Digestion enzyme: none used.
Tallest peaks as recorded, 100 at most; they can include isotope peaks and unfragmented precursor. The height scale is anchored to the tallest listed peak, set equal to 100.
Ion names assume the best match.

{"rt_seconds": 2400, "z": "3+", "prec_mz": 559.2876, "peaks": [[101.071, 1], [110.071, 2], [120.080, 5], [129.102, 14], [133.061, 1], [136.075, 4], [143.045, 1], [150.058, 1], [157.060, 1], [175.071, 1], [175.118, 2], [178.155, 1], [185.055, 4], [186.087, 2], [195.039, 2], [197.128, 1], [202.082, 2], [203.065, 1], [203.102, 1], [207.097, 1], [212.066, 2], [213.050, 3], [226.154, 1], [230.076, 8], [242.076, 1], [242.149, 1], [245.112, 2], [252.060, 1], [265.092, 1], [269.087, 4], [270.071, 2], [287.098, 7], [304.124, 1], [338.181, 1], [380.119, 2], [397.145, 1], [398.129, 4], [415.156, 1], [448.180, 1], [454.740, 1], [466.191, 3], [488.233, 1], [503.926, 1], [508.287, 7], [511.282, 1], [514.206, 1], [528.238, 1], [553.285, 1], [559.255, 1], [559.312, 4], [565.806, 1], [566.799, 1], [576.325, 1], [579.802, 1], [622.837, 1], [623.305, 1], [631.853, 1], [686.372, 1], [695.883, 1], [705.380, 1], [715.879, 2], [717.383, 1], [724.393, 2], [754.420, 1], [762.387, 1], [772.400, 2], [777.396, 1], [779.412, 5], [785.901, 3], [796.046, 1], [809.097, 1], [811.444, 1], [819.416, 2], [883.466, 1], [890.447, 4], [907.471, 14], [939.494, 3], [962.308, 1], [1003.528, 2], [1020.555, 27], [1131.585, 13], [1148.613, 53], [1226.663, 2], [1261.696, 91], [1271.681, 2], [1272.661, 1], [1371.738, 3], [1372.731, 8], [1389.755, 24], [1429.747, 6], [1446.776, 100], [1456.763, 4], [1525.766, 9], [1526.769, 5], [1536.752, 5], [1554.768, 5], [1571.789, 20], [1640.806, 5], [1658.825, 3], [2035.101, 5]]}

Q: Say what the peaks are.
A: 101.071 imm(Q), 136.075 imm(Y), 175.118 y1, 186.087 int. GQ, 202.082 a2, 212.066 b2-H2O, 213.050 b2-NH3, 230.076 b2, 242.149 int. QL, 269.087 b3-H2O, 270.071 b3-NH3, 287.098 b3, 338.181 y2, 397.145 b4-H2O, 398.129 b4-NH3, 415.156 b4, 508.287 y4, 528.238 b5, 553.285 precursor-H2O+++, 565.806 y9-H2O++, 622.837 y10-NH3++, 686.372 y11-H2O++, 762.387 y6-NH3, 772.400 y13-NH3++, 779.412 y6, 890.447 y7-NH3, 907.471 y7, 1003.528 y8-NH3, 1020.555 y8, 1131.585 y9-NH3, 1148.613 y9, 1261.696 y10, 1371.738 y11-H2O, 1372.731 y11-NH3, 1389.755 y11, 1429.747 y12-NH3, 1446.776 y12

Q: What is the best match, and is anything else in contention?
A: DNGQLQIQRDGIYR [0.99]